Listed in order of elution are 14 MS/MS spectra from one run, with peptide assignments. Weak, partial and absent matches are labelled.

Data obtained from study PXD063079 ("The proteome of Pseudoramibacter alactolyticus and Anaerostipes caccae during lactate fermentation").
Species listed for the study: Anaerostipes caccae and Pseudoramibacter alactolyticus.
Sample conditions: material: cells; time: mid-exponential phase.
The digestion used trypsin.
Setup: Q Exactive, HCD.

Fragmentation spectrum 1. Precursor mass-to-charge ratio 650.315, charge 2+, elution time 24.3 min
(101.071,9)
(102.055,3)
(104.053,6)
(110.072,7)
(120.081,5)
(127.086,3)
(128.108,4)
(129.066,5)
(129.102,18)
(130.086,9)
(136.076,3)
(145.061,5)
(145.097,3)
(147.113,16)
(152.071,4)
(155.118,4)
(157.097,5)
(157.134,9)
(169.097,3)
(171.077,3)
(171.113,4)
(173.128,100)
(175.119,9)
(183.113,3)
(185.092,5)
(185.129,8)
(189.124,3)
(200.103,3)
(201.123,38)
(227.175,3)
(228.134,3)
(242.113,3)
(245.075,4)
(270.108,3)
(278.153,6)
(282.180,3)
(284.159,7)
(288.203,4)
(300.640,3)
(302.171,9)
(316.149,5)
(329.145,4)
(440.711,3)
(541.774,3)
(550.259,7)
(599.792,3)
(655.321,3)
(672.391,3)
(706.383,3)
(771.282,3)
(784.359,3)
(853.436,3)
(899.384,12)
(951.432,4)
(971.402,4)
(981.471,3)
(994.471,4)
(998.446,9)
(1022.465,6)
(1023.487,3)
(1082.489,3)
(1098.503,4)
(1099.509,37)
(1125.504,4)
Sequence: no reliable match

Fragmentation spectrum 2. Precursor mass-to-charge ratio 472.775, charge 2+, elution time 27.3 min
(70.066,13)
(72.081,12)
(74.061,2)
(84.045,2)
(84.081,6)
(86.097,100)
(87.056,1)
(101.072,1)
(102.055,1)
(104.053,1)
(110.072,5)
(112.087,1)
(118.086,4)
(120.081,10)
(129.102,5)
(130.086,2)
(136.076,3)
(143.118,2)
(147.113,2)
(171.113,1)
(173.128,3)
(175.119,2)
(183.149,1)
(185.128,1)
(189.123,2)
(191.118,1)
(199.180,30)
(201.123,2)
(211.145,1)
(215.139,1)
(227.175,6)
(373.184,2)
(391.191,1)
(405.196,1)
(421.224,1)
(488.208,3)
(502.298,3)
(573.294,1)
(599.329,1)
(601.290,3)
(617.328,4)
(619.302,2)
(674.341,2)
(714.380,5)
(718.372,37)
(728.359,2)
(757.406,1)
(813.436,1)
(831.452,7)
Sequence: LLTDRDIV, 0.95
Share of listed intensity explained: 72%
Assigned peaks:
(70.066,13) [?]
(72.081,12) [Imm-V]
(74.061,2) [Imm-T]
(84.045,2) [?]
(84.081,6) [?]
(86.097,100) [Imm-L/I]
(87.056,1) [?]
(101.072,1) [?]
(102.055,1) [?]
(104.053,1) [?]
(110.072,5) [?]
(112.087,1) [Imm-R-NH3]
(118.086,4) [y1]
(120.081,10) [?]
(129.102,5) [?]
(130.086,2) [?]
(136.076,3) [?]
(143.118,2) [?]
(147.113,2) [?]
(171.113,1) [?]
(173.128,3) [?]
(175.119,2) [?]
(183.149,1) [?]
(185.128,1) [?]
(189.123,2) [?]
(191.118,1) [?]
(199.180,30) [a2]
(201.123,2) [?]
(211.145,1) [?]
(215.139,1) [int. LT]
(227.175,6) [b2]
(373.184,2) [int. TDR]
(391.191,1) [?]
(405.196,1) [?]
(421.224,1) [?]
(488.208,3) [int. TDRD]
(502.298,3) [y4]
(573.294,1) [?]
(599.329,1) [?]
(601.290,3) [?]
(617.328,4) [y5]
(619.302,2) [?]
(674.341,2) [?]
(714.380,5) [b6]
(718.372,37) [y6]
(728.359,2) [?]
(757.406,1) [?]
(813.436,1) [y7-H2O]
(831.452,7) [y7]

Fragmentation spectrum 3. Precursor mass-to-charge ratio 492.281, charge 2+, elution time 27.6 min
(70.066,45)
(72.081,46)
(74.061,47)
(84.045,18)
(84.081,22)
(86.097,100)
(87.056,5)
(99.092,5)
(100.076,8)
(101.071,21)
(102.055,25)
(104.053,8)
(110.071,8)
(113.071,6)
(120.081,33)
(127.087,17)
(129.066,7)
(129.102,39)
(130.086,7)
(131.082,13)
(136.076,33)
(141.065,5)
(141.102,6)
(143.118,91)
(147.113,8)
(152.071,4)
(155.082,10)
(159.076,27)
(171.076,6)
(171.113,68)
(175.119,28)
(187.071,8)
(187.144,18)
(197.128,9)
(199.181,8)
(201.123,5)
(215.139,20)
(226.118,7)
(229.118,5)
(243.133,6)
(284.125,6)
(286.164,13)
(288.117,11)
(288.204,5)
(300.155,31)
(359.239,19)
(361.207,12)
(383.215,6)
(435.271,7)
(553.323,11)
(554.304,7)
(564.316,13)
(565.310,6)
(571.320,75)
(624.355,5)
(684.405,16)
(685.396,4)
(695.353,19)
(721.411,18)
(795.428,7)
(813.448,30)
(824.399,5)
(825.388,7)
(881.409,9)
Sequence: AVEIPDAIR, 0.85
Share of listed intensity explained: 57%
Assigned peaks:
(70.066,45) [Imm-P]
(72.081,46) [Imm-V]
(74.061,47) [?]
(84.045,18) [Imm-E-H2O]
(84.081,22) [?]
(86.097,100) [Imm-L/I]
(87.056,5) [?]
(99.092,5) [?]
(100.076,8) [?]
(101.071,21) [?]
(102.055,25) [Imm-E]
(104.053,8) [?]
(110.071,8) [?]
(113.071,6) [?]
(120.081,33) [?]
(127.087,17) [?]
(129.066,7) [?]
(129.102,39) [?]
(130.086,7) [?]
(131.082,13) [?]
(136.076,33) [?]
(141.065,5) [?]
(141.102,6) [?]
(143.118,91) [a2]
(147.113,8) [?]
(152.071,4) [?]
(155.082,10) [?]
(159.076,27) [int. DA-CO]
(171.076,6) [?]
(171.113,68) [b2]
(175.119,28) [y1]
(187.071,8) [int. DA]
(187.144,18) [?]
(197.128,9) [?]
(199.181,8) [?]
(201.123,5) [int. VE-CO]
(215.139,20) [int. EI-CO]
(226.118,7) [?]
(229.118,5) [int. VE]
(243.133,6) [int. EI]
(284.125,6) [int. PDA]
(286.164,13) [y5++]
(288.117,11) [?]
(288.204,5) [y2]
(300.155,31) [b3]
(359.239,19) [y3]
(361.207,12) [?]
(383.215,6) [?]
(435.271,7) [?]
(553.323,11) [?]
(554.304,7) [?]
(564.316,13) [?]
(565.310,6) [?]
(571.320,75) [y5]
(624.355,5) [?]
(684.405,16) [y6]
(685.396,4) [?]
(695.353,19) [?]
(721.411,18) [?]
(795.428,7) [?]
(813.448,30) [y7]
(824.399,5) [?]
(825.388,7) [?]
(881.409,9) [?]

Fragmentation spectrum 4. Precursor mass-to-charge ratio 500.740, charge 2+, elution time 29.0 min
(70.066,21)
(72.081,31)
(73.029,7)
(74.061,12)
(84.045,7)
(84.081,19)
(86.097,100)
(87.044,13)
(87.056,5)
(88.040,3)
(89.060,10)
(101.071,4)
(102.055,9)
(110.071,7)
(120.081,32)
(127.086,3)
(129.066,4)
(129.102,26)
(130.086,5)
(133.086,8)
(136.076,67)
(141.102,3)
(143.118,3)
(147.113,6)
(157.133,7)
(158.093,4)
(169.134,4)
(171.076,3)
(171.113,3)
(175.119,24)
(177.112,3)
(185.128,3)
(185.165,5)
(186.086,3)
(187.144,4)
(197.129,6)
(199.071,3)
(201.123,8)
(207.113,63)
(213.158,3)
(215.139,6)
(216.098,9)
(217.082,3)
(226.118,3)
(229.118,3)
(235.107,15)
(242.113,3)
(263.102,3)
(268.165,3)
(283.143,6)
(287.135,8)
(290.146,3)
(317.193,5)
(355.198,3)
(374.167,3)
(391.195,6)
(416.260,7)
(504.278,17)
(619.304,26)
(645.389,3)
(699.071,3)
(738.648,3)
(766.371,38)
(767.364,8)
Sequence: AYFDLTDR, 0.95
Share of listed intensity explained: 61%
Assigned peaks:
(70.066,21) [?]
(72.081,31) [?]
(73.029,7) [?]
(74.061,12) [Imm-T]
(84.045,7) [?]
(84.081,19) [?]
(86.097,100) [Imm-L/I]
(87.044,13) [?]
(87.056,5) [?]
(88.040,3) [Imm-D]
(89.060,10) [?]
(101.071,4) [?]
(102.055,9) [?]
(110.071,7) [?]
(120.081,32) [Imm-F]
(127.086,3) [?]
(129.066,4) [?]
(129.102,26) [?]
(130.086,5) [?]
(133.086,8) [?]
(136.076,67) [Imm-Y]
(141.102,3) [?]
(143.118,3) [?]
(147.113,6) [?]
(157.133,7) [?]
(158.093,4) [y1-NH3]
(169.134,4) [?]
(171.076,3) [?]
(171.113,3) [?]
(175.119,24) [y1]
(177.112,3) [?]
(185.128,3) [?]
(185.165,5) [?]
(186.086,3) [?]
(187.144,4) [int. LT-CO]
(197.129,6) [int. LT-H2O]
(199.071,3) [int. TD-H2O]
(201.123,8) [int. DL-CO]
(207.113,63) [a2]
(213.158,3) [?]
(215.139,6) [int. LT]
(216.098,9) [?]
(217.082,3) [int. TD]
(226.118,3) [?]
(229.118,3) [int. DL]
(235.107,15) [b2]
(242.113,3) [?]
(263.102,3) [int. FD]
(268.165,3) [?]
(283.143,6) [?]
(287.135,8) [?]
(290.146,3) [y2]
(317.193,5) [?]
(355.198,3) [?]
(374.167,3) [y3-NH3]
(391.195,6) [y3]
(416.260,7) [?]
(504.278,17) [y4]
(619.304,26) [y5]
(645.389,3) [?]
(699.071,3) [?]
(738.648,3) [?]
(766.371,38) [y6]
(767.364,8) [?]

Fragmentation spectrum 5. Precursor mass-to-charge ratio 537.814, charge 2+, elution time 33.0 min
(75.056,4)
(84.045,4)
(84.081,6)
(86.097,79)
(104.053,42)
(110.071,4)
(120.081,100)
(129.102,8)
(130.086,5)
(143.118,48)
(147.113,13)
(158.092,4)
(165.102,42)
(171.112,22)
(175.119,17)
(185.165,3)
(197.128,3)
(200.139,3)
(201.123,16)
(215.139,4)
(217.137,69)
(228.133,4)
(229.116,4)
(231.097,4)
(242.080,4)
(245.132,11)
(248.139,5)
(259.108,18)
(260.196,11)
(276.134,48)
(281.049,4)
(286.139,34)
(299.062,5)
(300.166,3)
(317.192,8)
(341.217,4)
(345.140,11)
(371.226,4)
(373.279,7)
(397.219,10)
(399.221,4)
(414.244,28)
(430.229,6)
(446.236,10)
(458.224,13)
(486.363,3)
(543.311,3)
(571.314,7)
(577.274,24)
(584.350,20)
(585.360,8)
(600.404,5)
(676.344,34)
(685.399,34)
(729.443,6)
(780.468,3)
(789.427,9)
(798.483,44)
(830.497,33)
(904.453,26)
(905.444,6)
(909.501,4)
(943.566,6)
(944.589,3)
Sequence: MLTENIIIK, 0.99
Share of listed intensity explained: 32%
Assigned peaks:
(75.056,4) [?]
(84.045,4) [Imm-E-H2O]
(84.081,6) [Imm-K-NH3]
(86.097,79) [Imm-L/I]
(104.053,42) [Imm-M]
(110.071,4) [?]
(120.081,100) [?]
(129.102,8) [y1-H2O]
(130.086,5) [y1-NH3]
(143.118,48) [?]
(147.113,13) [y1]
(158.092,4) [?]
(165.102,42) [?]
(171.112,22) [?]
(175.119,17) [?]
(185.165,3) [?]
(197.128,3) [?]
(200.139,3) [?]
(201.123,16) [?]
(215.139,4) [?]
(217.137,69) [a2]
(228.133,4) [?]
(229.116,4) [?]
(231.097,4) [?]
(242.080,4) [?]
(245.132,11) [b2]
(248.139,5) [?]
(259.108,18) [?]
(260.196,11) [y2]
(276.134,48) [?]
(281.049,4) [?]
(286.139,34) [?]
(299.062,5) [?]
(300.166,3) [?]
(317.192,8) [?]
(341.217,4) [int. NII]
(345.140,11) [int. TEN]
(371.226,4) [?]
(373.279,7) [y3]
(397.219,10) [?]
(399.221,4) [?]
(414.244,28) [?]
(430.229,6) [?]
(446.236,10) [?]
(458.224,13) [int. LTEN]
(486.363,3) [y4]
(543.311,3) [?]
(571.314,7) [?]
(577.274,24) [?]
(584.350,20) [?]
(585.360,8) [?]
(600.404,5) [y5]
(676.344,34) [?]
(685.399,34) [?]
(729.443,6) [y6]
(780.468,3) [?]
(789.427,9) [?]
(798.483,44) [?]
(830.497,33) [y7]
(904.453,26) [?]
(905.444,6) [?]
(909.501,4) [?]
(943.566,6) [y8]
(944.589,3) [?]
Likely interfering peptide: FQLTGIPAAR, 2+, precursor 537.31. Ions: y1 = 175.12; b2 = 276.13; y3 = 317.19; y4 = 414.24; y6 = 584.35; y7 = 685.40; y8 = 798.48

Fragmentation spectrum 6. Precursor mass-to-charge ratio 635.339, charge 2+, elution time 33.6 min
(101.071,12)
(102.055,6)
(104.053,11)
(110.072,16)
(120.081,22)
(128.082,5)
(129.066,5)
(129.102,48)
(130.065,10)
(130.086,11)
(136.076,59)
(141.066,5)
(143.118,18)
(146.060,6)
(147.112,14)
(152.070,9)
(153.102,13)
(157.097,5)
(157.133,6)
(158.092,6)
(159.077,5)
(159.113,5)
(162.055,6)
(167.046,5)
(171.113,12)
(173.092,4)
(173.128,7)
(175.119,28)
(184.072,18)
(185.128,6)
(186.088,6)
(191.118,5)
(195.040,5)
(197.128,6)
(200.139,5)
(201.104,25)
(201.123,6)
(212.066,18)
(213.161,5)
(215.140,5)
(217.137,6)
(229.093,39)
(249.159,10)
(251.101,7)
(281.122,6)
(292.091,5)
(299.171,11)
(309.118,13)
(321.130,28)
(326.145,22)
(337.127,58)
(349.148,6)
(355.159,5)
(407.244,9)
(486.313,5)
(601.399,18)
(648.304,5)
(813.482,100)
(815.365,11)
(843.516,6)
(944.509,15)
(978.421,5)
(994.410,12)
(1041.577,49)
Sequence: NNPMPDSIIIR, 0.65
Assigned peaks:
(101.071,12) [?]
(102.055,6) [?]
(104.053,11) [Imm-M]
(110.072,16) [?]
(120.081,22) [?]
(128.082,5) [?]
(129.066,5) [?]
(129.102,48) [?]
(130.065,10) [?]
(130.086,11) [?]
(136.076,59) [?]
(141.066,5) [?]
(143.118,18) [?]
(146.060,6) [?]
(147.112,14) [?]
(152.070,9) [?]
(153.102,13) [?]
(157.097,5) [?]
(157.133,6) [?]
(158.092,6) [y1-NH3]
(159.077,5) [?]
(159.113,5) [?]
(162.055,6) [?]
(167.046,5) [?]
(171.113,12) [?]
(173.092,4) [?]
(173.128,7) [?]
(175.119,28) [y1]
(184.072,18) [?]
(185.128,6) [?]
(186.088,6) [?]
(191.118,5) [?]
(195.040,5) [?]
(197.128,6) [?]
(200.139,5) [?]
(201.104,25) [?]
(201.123,6) [?]
(212.066,18) [b2-NH3]
(213.161,5) [?]
(215.140,5) [?]
(217.137,6) [?]
(229.093,39) [b2]
(249.159,10) [?]
(251.101,7) [?]
(281.122,6) [?]
(292.091,5) [?]
(299.171,11) [?]
(309.118,13) [b3-NH3]
(321.130,28) [?]
(326.145,22) [b3]
(337.127,58) [?]
(349.148,6) [?]
(355.159,5) [?]
(407.244,9) [y7++]
(486.313,5) [?]
(601.399,18) [y5]
(648.304,5) [?]
(813.482,100) [y7]
(815.365,11) [?]
(843.516,6) [?]
(944.509,15) [?]
(978.421,5) [?]
(994.410,12) [?]
(1041.577,49) [y9]

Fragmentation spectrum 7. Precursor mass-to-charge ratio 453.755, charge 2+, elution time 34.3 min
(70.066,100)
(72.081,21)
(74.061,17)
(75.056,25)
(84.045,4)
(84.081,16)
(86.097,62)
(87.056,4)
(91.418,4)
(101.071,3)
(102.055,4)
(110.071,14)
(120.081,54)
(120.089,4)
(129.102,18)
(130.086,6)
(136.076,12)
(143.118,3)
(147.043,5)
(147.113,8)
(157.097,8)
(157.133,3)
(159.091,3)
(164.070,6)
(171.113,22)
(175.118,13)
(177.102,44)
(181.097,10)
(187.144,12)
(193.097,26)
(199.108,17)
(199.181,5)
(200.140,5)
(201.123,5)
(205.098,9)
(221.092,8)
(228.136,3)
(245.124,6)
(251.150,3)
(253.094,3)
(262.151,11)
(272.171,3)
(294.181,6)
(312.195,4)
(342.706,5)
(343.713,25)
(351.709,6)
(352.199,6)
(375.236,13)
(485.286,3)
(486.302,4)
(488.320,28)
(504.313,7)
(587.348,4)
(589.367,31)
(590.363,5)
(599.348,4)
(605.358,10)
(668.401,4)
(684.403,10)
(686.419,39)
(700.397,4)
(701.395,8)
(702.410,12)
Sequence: unknown

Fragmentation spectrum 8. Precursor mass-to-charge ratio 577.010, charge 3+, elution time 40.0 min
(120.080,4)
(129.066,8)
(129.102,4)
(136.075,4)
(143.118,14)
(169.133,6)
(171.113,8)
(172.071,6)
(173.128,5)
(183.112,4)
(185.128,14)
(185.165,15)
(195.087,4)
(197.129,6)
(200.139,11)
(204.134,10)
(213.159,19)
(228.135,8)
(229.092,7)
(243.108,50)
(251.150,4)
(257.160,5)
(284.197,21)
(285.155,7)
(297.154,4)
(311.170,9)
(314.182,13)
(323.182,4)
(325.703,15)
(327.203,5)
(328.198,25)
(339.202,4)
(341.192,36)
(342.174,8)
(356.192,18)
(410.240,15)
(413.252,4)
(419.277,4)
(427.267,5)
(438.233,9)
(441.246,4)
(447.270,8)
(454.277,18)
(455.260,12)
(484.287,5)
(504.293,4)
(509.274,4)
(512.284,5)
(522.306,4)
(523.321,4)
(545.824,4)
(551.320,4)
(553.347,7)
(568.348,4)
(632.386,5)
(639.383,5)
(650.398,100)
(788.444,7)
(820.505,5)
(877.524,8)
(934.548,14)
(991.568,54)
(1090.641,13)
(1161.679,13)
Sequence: unidentified

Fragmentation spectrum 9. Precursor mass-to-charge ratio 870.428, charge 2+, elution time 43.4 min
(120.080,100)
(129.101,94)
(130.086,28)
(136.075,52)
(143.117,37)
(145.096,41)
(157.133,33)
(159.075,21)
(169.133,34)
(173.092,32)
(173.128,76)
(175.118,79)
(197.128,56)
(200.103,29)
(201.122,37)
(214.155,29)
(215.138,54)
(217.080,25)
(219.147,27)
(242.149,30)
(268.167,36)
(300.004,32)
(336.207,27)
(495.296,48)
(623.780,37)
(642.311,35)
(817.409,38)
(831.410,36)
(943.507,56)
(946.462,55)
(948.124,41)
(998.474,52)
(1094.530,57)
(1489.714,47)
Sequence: unknown

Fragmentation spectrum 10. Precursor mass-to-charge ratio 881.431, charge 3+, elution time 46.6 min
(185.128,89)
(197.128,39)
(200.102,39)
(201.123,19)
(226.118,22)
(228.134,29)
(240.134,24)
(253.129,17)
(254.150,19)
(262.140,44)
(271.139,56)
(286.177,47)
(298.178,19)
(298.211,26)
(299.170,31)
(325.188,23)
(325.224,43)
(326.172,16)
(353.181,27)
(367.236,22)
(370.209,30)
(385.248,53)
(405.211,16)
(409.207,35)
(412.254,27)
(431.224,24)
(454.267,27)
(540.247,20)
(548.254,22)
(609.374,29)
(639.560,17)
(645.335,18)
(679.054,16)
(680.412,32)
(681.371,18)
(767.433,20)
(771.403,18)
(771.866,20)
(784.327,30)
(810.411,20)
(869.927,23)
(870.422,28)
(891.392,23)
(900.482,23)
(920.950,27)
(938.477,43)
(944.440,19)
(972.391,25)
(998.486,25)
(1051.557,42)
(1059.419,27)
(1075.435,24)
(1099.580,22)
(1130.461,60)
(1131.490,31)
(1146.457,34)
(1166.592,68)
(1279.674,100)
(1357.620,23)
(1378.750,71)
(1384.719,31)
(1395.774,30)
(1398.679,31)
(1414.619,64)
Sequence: no reliable match

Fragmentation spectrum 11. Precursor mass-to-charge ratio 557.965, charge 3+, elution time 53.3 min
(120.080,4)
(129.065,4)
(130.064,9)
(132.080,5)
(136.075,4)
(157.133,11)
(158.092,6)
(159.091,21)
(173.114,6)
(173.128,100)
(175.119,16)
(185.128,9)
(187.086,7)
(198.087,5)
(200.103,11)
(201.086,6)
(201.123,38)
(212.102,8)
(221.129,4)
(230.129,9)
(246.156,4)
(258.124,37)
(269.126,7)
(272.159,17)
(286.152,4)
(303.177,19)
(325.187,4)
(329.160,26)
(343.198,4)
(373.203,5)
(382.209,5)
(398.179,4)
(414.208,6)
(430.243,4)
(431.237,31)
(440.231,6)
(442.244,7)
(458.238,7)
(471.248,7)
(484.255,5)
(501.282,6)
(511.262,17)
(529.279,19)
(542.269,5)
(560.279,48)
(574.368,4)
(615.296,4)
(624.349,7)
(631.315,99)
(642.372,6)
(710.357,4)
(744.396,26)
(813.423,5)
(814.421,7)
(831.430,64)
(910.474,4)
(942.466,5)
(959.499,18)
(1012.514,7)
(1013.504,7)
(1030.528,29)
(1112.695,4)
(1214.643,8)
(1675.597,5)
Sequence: not identified

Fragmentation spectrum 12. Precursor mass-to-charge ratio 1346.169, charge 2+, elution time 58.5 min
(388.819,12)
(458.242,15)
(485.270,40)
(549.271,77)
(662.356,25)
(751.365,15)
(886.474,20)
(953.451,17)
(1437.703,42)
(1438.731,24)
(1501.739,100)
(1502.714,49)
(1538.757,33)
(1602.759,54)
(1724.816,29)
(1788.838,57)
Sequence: GGTFLLNTVWTPEQINEELPASM[Oxidation]K, 0.60
Assigned peaks:
(388.819,12) [?]
(458.242,15) [b5-H2O]
(485.270,40) [y5-CH4SO]
(549.271,77) [y5]
(662.356,25) [y6]
(751.365,15) [y13++]
(886.474,20) [b9-NH3]
(953.451,17) [?]
(1437.703,42) [?]
(1438.731,24) [?]
(1501.739,100) [y13]
(1502.714,49) [?]
(1538.757,33) [?]
(1602.759,54) [y14]
(1724.816,29) [?]
(1788.838,57) [y15]

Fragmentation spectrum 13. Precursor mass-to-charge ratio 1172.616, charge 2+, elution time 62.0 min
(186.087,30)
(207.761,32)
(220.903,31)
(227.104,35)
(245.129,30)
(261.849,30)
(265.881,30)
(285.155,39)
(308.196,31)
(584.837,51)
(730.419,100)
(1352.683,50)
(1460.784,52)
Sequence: NAVVSNLDAPELYEVPLMLEK, 0.60
Assigned peaks:
(186.087,30) [b2]
(207.761,32) [?]
(220.903,31) [?]
(227.104,35) [int. PE]
(245.129,30) [?]
(261.849,30) [?]
(265.881,30) [?]
(285.155,39) [b3]
(308.196,31) [?]
(584.837,51) [?]
(730.419,100) [y6]
(1352.683,50) [?]
(1460.784,52) [y12]

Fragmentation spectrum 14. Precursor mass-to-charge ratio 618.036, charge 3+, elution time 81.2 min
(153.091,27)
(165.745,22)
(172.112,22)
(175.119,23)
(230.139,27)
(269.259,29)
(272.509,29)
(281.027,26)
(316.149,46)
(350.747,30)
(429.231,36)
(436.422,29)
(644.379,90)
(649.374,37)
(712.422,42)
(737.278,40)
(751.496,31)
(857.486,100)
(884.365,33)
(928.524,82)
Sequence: LSDLILGIVANVQEVIR, 0.90
Share of listed intensity explained: 52%
Assigned peaks:
(153.091,27) [?]
(165.745,22) [?]
(172.112,22) [?]
(175.119,23) [y1]
(230.139,27) [?]
(269.259,29) [?]
(272.509,29) [?]
(281.027,26) [?]
(316.149,46) [b3]
(350.747,30) [?]
(429.231,36) [b4]
(436.422,29) [?]
(644.379,90) [y5]
(649.374,37) [?]
(712.422,42) [b7]
(737.278,40) [?]
(751.496,31) [?]
(857.486,100) [y7]
(884.365,33) [?]
(928.524,82) [y8]